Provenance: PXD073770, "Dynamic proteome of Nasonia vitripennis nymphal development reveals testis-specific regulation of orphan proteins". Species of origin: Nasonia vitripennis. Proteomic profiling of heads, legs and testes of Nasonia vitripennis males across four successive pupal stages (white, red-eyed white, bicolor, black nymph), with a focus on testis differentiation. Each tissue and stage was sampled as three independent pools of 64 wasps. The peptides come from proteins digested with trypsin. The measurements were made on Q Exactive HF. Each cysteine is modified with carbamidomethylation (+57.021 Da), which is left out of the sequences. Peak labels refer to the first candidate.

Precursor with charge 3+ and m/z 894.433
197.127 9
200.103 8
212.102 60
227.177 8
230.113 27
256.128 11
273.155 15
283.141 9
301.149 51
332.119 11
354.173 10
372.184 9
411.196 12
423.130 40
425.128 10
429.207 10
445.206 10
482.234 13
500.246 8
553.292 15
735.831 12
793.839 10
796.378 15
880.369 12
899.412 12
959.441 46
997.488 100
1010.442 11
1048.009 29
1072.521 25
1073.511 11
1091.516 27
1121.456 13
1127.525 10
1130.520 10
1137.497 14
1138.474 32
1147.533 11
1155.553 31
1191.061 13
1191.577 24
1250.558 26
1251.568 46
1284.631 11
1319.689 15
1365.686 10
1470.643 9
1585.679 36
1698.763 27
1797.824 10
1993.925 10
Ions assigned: 197.127 (int(PV)) | 200.103 (int(GAA)) | 212.102 (b3-H2O) | 230.113 (b3) | 273.155 (a4) | 283.141 (b4-H2O) | 301.149 (b4) | 354.173 (b5-H2O) | 372.184 (b5) | 411.196 (b6-H2O) | 429.207 (b6) | 482.234 (b7-H2O) | 500.246 (b7) | 553.292 (y5) | 735.831 (y13(2+)) | 796.378 (y8) | 899.412 (y16(2+)) | 959.441 (y9) | 997.488 (y18(2+)) | 1048.009 (y19(2+)) | 1072.521 (y10) | 1091.516 (y20(2+)) | 1137.497 (b23-H2O(2+)) | 1155.553 (y22(2+)) | 1191.061 (y23(2+)) | 1191.577 (y11-H2O) | 1470.643 (y13) | 1585.679 (y14) | 1698.763 (y15) | 1797.824 (y16) | 1993.925 (y18)
Possible peptides:
1) ATGAAGASTPVVIDCTHIYGADYTAAK (0.99)
Chemical formula: C116H181N31O40S
Explained intensity: 69%
Cleavages seen: 15 of 26
Protein match: STAS domain-containing protein (100120043, A0A7M7Q0C7)
Protein positions: 577-603
Residues whose order the peaks leave open: A1-G3, P10-V11, C15-H17, G20-D22, Y23-K27